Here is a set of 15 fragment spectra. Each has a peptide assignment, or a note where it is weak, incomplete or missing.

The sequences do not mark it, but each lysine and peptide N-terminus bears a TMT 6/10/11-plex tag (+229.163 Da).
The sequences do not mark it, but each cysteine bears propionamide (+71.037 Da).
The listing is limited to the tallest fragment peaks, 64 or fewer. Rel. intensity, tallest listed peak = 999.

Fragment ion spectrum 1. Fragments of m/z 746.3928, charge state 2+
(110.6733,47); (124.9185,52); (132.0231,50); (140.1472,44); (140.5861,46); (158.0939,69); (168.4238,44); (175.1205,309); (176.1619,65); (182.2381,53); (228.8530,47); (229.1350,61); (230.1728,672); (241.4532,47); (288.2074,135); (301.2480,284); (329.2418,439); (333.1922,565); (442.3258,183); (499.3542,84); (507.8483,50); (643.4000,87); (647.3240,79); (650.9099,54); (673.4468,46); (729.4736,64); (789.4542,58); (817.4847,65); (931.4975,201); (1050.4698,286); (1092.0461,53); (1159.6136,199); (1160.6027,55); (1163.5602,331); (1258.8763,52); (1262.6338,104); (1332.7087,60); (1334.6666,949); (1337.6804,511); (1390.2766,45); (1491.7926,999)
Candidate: VIGSGCNLDSAR
Confidence: 0.99
Fragment assignments: 158.0939 is y1-NH3 | 175.1205 is y1 | 229.1350 is y2-NH3 | 230.1728 is tag ion | 301.2480 is a1 | 329.2418 is b1 | 333.1922 is y3 | 442.3258 is b2 | 499.3542 is b3 | 643.4000 is b5 | 931.4975 is b7 | 1050.4698 is y10 | 1159.6136 is b9 | 1163.5602 is y11 | 1491.7926 is prec

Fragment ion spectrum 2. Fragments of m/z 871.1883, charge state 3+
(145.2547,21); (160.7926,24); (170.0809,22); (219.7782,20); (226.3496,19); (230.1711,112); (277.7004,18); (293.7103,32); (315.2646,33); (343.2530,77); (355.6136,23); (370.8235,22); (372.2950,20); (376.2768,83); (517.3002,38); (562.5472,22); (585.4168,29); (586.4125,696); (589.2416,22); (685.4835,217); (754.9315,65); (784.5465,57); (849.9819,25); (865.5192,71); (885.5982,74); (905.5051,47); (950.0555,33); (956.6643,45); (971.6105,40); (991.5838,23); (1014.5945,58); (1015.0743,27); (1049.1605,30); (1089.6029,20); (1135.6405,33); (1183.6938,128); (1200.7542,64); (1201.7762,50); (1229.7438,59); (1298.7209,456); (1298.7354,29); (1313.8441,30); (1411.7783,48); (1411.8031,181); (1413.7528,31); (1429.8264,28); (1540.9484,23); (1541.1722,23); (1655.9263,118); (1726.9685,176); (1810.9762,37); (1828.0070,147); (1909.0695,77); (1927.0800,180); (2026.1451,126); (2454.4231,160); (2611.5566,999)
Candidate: ICPKPDDLPFATVVPLK
Confidence: 0.99
Protein match: Beta-2-glycoprotein 1 (Apoh, Q01339); Species: Mus musculus
Fragment assignments: 230.1711 is tag ion | 293.7103 is y3^2+ | 343.2530 is b1 | 376.2768 is y1 | 517.3002 is b2 | 586.4125 is y3 | 685.4835 is y4 | 754.9315 is b9^2+ | 784.5465 is y5 | 865.5192 is prec-NH3^3+ | 885.5982 is y6 | 905.5051 is b12-H2O^2+ | 971.6105 is b4 | 1183.6938 is b6 | 1200.7542 is y9 | 1298.7209 is b7 | 1313.8441 is y10 | 1411.8031 is b8 | 1655.9263 is b10 | 1726.9685 is b11 | 1810.9762 is b12-NH3 | 1828.0070 is b12 | 1909.0695 is b13-H2O | 1927.0800 is b13 | 2026.1451 is b14 | 2611.5566 is prec

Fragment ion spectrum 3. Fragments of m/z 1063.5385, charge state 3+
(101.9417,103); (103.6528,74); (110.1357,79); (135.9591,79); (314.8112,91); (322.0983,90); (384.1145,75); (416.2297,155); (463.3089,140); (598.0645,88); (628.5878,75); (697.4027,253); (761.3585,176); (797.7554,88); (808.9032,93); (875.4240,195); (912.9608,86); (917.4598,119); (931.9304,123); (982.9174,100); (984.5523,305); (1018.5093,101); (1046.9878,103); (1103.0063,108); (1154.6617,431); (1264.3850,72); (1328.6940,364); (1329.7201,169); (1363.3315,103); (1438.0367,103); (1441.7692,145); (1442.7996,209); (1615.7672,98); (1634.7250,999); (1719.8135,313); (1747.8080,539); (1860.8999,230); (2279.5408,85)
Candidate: ADQELMTYSHDNIICGITSVSFSK
Confidence: 0.90
Protein match: Guanine nucleotide-binding protein G(I)/G(S)/G(T) subunit beta-1 (Gnb1, P62874); Species: Mus musculus
Fragment assignments: 416.2297 is b2 | 463.3089 is y2 | 697.4027 is y4 | 917.4598 is b6 | 984.5523 is y7 | 1018.5093 is b7 | 1154.6617 is y9 | 1328.6940 is y10 | 1441.7692 is y11 | 1634.7250 is b12 | 1719.8135 is a13 | 1747.8080 is b13 | 1860.8999 is b14

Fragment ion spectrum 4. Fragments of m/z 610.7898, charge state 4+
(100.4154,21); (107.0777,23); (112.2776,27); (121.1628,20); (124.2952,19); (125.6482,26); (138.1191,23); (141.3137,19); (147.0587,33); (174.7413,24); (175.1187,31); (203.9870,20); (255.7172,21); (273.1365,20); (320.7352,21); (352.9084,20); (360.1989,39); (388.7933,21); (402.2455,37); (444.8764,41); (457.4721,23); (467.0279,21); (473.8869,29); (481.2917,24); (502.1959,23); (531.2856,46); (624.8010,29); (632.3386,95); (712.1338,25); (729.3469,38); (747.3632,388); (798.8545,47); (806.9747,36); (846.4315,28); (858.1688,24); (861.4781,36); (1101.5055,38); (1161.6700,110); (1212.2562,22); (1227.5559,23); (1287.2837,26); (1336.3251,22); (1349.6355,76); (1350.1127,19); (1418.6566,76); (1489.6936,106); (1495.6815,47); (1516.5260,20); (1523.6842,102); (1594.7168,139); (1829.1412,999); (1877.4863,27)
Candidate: HYCYPHFTCAVDTENIR
Confidence: 0.99
Fragment assignments: 175.1187 is y1 | 402.2455 is y3 | 531.2856 is y4 | 624.8010 is b7^2+ | 632.3386 is y5 | 729.3469 is y6-H2O | 747.3632 is y6 | 846.4315 is y7 | 1101.5055 is b6 | 1349.6355 is b8 | 1495.6815 is a9 | 1523.6842 is b9 | 1594.7168 is b10

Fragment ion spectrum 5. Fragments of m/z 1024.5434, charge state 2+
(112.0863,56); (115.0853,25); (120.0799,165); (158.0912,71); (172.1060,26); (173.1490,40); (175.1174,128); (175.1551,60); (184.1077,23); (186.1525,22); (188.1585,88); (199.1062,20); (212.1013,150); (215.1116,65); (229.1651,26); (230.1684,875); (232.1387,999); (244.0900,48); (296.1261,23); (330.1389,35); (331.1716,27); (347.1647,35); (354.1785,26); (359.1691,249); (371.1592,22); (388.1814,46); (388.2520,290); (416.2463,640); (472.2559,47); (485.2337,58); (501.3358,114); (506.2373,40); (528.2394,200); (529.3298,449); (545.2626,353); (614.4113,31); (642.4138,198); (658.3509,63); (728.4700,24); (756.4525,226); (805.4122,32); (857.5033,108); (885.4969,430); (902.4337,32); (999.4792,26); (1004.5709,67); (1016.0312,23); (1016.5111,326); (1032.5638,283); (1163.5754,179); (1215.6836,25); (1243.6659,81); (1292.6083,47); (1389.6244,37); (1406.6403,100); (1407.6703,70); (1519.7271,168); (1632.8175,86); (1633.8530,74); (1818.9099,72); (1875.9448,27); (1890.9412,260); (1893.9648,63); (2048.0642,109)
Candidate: WLLNEFPNFIPTDGR
Confidence: 0.99
Protein match: Contactin-2 (Cntn2, Q61330); Species: Mus musculus
Fragment assignments: 112.0863 is immonium R-NH3 | 120.0799 is immonium F | 158.0912 is y1-NH3 | 175.1174 is y1 | 184.1077 is internal-PN-CO | 199.1062 is internal-PT | 212.1013 is internal-PN | 215.1116 is y2-NH3 | 230.1684 is tag ion | 232.1387 is y2 | 244.0900 is internal-NE | 330.1389 is y3-NH3 | 347.1647 is y3 | 359.1691 is internal-FPN | 388.2520 is a1 | 416.2463 is b1 | 501.3358 is a2 | 506.2373 is internal-FPNF | 528.2394 is y5-NH3 | 529.3298 is b2 | 545.2626 is y5 | 614.4113 is a3 | 642.4138 is b3 | 658.3509 is y6 | 756.4525 is b4 | 805.4122 is y7 | 857.5033 is a5 | 885.4969 is b5 | 902.4337 is y8-NH3 | 999.4792 is y9-NH3 | 1004.5709 is a6 | 1016.0312 is prec-NH3^2+ | 1016.5111 is y9 | 1032.5638 is b6 | 1163.5754 is y10 | 1243.6659 is b8 | 1292.6083 is y11 | 1389.6244 is y12-NH3 | 1519.7271 is y13 | 1632.8175 is y14 | 2048.0642 is prec

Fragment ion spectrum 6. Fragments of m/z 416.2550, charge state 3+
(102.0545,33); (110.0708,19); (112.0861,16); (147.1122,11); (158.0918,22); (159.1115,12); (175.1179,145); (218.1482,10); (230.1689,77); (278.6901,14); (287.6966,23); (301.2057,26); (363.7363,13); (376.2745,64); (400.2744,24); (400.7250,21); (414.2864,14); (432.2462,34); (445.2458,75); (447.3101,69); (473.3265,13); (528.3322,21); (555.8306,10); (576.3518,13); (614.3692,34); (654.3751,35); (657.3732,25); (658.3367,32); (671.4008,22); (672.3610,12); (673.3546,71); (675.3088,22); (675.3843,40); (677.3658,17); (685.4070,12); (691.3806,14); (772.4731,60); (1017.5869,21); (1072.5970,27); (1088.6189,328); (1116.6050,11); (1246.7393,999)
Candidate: AVRDEAK
Confidence: 0.90
Protein match: Cytoskeleton-associated protein 5 (Ckap5, A2AGT5); Species: Mus musculus
Fragment assignments: 102.0545 is immonium E | 112.0861 is immonium R-NH3 | 230.1689 is tag ion | 278.6901 is b3^2+ | 301.2057 is b1 | 376.2745 is y1 | 400.2744 is b2 | 400.7250 is b5^2+ | 447.3101 is y2 | 576.3518 is y3 | 654.3751 is b4-NH3 | 671.4008 is b4 | 691.3806 is y4 | 1246.7393 is prec

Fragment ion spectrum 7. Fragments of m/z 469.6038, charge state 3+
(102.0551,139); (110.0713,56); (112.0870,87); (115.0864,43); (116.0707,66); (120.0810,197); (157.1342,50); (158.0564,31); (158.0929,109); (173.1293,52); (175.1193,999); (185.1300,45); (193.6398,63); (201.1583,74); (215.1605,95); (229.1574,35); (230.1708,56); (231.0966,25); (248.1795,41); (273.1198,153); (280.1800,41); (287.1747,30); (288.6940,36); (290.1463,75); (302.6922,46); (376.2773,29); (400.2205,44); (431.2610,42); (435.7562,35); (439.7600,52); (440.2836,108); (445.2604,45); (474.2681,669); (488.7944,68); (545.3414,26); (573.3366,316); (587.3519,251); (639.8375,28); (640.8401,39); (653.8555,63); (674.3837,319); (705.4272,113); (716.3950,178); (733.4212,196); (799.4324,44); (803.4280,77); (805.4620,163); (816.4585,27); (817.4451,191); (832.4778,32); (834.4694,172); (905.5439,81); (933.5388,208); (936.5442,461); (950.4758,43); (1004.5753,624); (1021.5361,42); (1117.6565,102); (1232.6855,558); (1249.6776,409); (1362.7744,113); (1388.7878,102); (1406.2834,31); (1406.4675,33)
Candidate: RAFETVAIDR
Confidence: 0.60
Not ruled out: RAFETVALDR (confidence 0.35)
I/L variants: identical fragment masses.
Fragment assignments, taking the likeliest candidate: 102.0551 is immonium E | 112.0870 is immonium R-NH3 | 120.0810 is immonium F | 157.1342 is internal-AI-CO | 158.0929 is y1-NH3 | 175.1193 is y1 | 185.1300 is internal-AI | 193.6398 is b1^2+ | 229.1574 is b2^2+ | 230.1708 is tag ion | 231.0966 is internal-ET | 273.1198 is y2-NH3 | 287.1747 is y5^2+ | 290.1463 is y2 | 302.6922 is b3^2+ | 440.2836 is b2-NH3 | 474.2681 is y4 | 573.3366 is y5 | 587.3519 is b3-NH3 | 674.3837 is y6 | 705.4272 is a4 | 716.3950 is b4-NH3 | 733.4212 is b4 | 803.4280 is y7 | 816.4585 is b5-H2O | 817.4451 is b5-NH3 | 834.4694 is b5 | 905.5439 is a6 | 933.5388 is b6 | 1004.5753 is b7 | 1021.5361 is y9 | 1117.6565 is b8 | 1232.6855 is b9

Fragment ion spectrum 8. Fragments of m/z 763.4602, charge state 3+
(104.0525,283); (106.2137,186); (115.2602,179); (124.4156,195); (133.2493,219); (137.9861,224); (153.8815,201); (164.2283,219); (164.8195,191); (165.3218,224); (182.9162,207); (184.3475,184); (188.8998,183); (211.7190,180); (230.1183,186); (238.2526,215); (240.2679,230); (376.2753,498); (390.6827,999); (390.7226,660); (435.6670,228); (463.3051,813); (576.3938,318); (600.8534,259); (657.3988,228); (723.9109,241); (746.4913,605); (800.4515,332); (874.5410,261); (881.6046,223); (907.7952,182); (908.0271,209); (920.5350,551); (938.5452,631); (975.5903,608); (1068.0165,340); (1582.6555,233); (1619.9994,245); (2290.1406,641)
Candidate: SVPLAATSMLITQGLISK
Confidence: 0.90
Protein match: OCIA domain-containing protein 1 (Ociad1, Q9CRD0); Species: Mus musculus
Fragment assignments: 104.0525 is immonium M | 376.2753 is y1 | 463.3051 is y2 | 576.3938 is y3 | 746.4913 is y5 | 874.5410 is y6 | 938.5452 is b8-H2O | 975.5903 is y7

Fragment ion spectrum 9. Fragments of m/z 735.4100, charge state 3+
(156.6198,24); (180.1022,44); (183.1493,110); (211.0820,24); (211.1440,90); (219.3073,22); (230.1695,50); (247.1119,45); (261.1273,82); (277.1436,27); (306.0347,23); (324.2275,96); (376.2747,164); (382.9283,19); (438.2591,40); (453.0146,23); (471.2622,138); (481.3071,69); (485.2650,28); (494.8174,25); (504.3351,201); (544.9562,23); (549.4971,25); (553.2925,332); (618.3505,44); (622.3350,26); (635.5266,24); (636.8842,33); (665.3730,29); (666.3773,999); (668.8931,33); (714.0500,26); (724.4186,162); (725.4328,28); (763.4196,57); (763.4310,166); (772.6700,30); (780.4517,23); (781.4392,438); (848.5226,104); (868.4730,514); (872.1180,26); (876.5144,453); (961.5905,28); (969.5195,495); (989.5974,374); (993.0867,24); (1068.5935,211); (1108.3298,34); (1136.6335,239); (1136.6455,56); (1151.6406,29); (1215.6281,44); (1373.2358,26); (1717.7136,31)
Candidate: AHDIPILM(+15.99)VTSGGYQK
Confidence: 0.99
Protein match: Histone deacetylase 11 (Hdac11, Q91WA3); Species: Mus musculus
Fragment assignments: 183.1493 is internal-IP-CO | 211.1440 is internal-IP | 230.1695 is tag ion | 247.1119 is internal-M(+15.99)V | 261.1273 is internal-LM(+15.99) | 324.2275 is internal-IPI | 376.2747 is y1 | 471.2622 is internal-PILM(+15.99) | 485.2650 is y7^2+ | 504.3351 is y2 | 553.2925 is b3 | 618.3505 is b9^2+ | 666.3773 is b4 | 724.4186 is y4 | 763.4310 is b5 | 781.4392 is y5 | 848.5226 is a6 | 868.4730 is y6 | 876.5144 is b6 | 969.5195 is y7 | 989.5974 is b7 | 1068.5935 is y8 | 1136.6335 is b8 | 1215.6281 is y9

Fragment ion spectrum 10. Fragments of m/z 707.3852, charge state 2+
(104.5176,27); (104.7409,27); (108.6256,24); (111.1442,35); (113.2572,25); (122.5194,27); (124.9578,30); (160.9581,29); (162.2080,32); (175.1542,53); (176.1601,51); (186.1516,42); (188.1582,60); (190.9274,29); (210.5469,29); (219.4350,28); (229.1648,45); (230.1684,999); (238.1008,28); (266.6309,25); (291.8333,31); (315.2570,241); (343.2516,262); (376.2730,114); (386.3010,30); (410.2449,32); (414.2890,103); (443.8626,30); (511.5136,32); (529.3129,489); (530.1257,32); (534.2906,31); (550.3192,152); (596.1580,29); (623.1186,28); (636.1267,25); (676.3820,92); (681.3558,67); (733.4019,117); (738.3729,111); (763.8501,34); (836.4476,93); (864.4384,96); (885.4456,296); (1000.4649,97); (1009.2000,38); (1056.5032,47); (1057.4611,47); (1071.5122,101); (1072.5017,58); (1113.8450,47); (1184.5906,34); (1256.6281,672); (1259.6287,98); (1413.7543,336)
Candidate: LADFGMCK
Confidence: 0.60
Not ruled out: IADFGMCK (confidence 0.35)
I/L variants: identical fragment masses.
Fragment assignments, taking the likeliest candidate: 230.1684 is tag ion | 315.2570 is a1 | 343.2516 is b1 | 376.2730 is y1 | 414.2890 is b2 | 529.3129 is b3 | 550.3192 is y2 | 676.3820 is b4 | 681.3558 is y3 | 733.4019 is b5 | 738.3729 is y4 | 836.4476 is a6 | 864.4384 is b6 | 885.4456 is y5 | 1000.4649 is y6 | 1071.5122 is y7 | 1413.7543 is prec

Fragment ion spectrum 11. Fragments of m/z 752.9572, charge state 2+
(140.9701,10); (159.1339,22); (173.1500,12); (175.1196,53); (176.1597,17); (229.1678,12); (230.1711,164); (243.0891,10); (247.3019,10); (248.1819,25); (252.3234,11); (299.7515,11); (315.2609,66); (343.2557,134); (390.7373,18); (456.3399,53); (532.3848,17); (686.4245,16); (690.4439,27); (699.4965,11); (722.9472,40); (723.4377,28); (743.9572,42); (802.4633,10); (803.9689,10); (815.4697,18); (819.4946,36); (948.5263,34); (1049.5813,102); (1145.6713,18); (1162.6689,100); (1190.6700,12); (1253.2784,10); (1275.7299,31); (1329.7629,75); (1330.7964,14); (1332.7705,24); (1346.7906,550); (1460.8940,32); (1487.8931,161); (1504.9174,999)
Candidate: LITEEASKR
Confidence: 0.99
Protein match: Isocitrate dehydrogenase [NAD] subunit alpha, mitochondrial (Idh3a, Q9D6R2); Species: Mus musculus
Fragment assignments: 175.1196 is y1 | 230.1711 is tag ion | 315.2609 is a1 | 343.2557 is b1 | 456.3399 is b2 | 532.3848 is y2 | 686.4245 is b4 | 690.4439 is y4 | 743.9572 is prec-H2O^2+ | 802.4633 is y5-NH3 | 815.4697 is b5 | 819.4946 is y5 | 948.5263 is y6 | 1049.5813 is y7 | 1162.6689 is y8 | 1330.7964 is b8 | 1504.9174 is prec

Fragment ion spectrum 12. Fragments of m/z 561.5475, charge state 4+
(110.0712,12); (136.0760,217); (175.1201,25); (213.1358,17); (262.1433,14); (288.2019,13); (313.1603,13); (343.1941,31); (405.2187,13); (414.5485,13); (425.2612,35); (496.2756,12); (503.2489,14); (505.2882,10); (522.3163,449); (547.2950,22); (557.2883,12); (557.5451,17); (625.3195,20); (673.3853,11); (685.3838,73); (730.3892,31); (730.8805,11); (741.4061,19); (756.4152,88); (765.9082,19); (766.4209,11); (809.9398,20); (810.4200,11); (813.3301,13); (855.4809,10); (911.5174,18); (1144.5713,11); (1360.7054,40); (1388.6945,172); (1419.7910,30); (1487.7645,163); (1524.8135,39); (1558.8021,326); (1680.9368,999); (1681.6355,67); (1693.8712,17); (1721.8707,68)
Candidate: HEEHERPPFVAYPHLR
Confidence: 0.99
Protein match: Cytochrome c oxidase subunit 6A1, mitochondrial (Cox6a1, P43024); Species: Mus musculus
Fragment assignments: 110.0712 is immonium H | 136.0760 is immonium Y | 175.1201 is y1 | 213.1358 is y3^2+ | 288.2019 is y2 | 313.1603 is b3^2+ | 343.1941 is y5^2+ | 414.5485 is b8^3+ | 425.2612 is y3 | 496.2756 is b2 | 505.2882 is y4-NH3 | 522.3163 is y4 | 557.2883 is prec-NH3^4+ | 625.3195 is b3 | 685.3838 is y5 | 741.4061 is y12^2+ | 756.4152 is y6 | 809.9398 is y13^2+ | 855.4809 is y7 | 1144.5713 is b7 | 1360.7054 is a9 | 1388.6945 is b9 | 1487.7645 is b10 | 1558.8021 is b11 | 1693.8712 is a12 | 1721.8707 is b12

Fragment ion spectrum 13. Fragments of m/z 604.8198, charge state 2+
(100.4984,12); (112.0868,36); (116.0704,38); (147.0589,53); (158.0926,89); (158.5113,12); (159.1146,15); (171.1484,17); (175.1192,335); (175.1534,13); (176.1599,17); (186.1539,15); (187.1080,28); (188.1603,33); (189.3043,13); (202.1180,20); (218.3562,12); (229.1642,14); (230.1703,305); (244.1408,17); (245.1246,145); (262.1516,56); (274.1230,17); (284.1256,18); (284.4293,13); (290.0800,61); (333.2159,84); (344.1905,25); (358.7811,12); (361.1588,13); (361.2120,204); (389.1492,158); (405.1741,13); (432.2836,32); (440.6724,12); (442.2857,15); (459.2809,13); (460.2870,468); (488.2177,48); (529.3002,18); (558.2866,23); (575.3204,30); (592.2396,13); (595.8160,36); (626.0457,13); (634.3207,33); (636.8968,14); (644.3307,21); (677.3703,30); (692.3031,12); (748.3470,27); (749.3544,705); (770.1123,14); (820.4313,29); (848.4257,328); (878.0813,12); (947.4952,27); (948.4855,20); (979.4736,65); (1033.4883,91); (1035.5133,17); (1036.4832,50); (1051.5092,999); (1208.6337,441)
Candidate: MVCDVVSR
Confidence: 0.99
Protein match: Guanine nucleotide-binding protein G(o) subunit alpha (Gnao1, P18872); Species: Mus musculus
Fragment assignments: 112.0868 is immonium R-NH3 | 158.0926 is y1-NH3 | 159.1146 is internal-VS-CO | 175.1192 is y1 | 187.1080 is internal-VS | 230.1703 is tag ion | 244.1408 is y2-H2O | 245.1246 is y2-NH3 | 262.1516 is y2 | 274.1230 is internal-VC | 290.0800 is internal-CD | 333.2159 is a1 | 344.1905 is y3-NH3 | 361.2120 is b1 | 389.1492 is internal-VCD | 432.2836 is a2 | 442.2857 is y4-H2O | 460.2870 is b2 | 488.2177 is internal-VCDV | 558.2866 is y5-NH3 | 575.3204 is y5 | 595.8160 is prec-H2O^2+ | 634.3207 is b3 | 749.3544 is b4 | 820.4313 is a5 | 848.4257 is b5 | 947.4952 is b6 | 1208.6337 is prec

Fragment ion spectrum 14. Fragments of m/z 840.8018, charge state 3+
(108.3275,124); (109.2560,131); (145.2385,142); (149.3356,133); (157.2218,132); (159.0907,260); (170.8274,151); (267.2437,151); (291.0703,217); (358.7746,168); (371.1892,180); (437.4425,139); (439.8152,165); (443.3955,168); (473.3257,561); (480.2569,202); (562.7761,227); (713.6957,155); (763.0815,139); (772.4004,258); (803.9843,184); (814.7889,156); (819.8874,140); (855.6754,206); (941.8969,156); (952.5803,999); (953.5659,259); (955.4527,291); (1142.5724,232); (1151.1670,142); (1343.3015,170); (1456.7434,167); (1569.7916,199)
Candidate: NEPTTPSWLAEIPPWVPK
Confidence: 0.60
Fragment assignments: 159.0907 is immonium W | 473.3257 is y2 | 480.2569 is internal-PPWV | 772.4004 is b5 | 952.5803 is y6 | 1142.5724 is b8

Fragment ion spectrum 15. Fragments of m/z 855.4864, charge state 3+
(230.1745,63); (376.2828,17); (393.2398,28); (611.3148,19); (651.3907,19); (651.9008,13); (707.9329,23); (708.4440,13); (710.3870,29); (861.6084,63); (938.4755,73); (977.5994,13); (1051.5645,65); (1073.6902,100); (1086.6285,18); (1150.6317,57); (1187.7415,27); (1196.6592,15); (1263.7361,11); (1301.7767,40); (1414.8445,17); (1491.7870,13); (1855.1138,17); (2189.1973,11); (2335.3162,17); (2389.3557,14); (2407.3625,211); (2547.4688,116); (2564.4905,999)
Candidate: YSMVGGNLVINNPDKQK
Confidence: 0.99
Protein match: Contactin-1 (Cntn1, P12960); Species: Mus musculus
Fragment assignments: 230.1745 is tag ion | 376.2828 is y1 | 393.2398 is b1 | 611.3148 is b3 | 651.3907 is y7^2+ | 707.9329 is y8^2+ | 710.3870 is b4 | 861.6084 is y3 | 938.4755 is b7 | 977.5994 is y14^2+ | 1051.5645 is b8 | 1073.6902 is y5 | 1086.6285 is y16^2+ | 1150.6317 is b9 | 1187.7415 is y6 | 1263.7361 is b10 | 1301.7767 is y7 | 1414.8445 is y8 | 1491.7870 is b12 | 1855.1138 is y13 | 2189.1973 is b16 | 2564.4905 is prec

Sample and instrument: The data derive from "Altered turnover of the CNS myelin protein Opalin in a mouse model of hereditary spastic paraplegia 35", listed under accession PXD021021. Sampled organism(s): Mus musculus. Digestion: trypsin. Spectra were acquired on LTQ Orbitrap Velos. These are deconvoluted peaks, so an ion of higher charge, the precursor included, can appear at its 1+ m/z.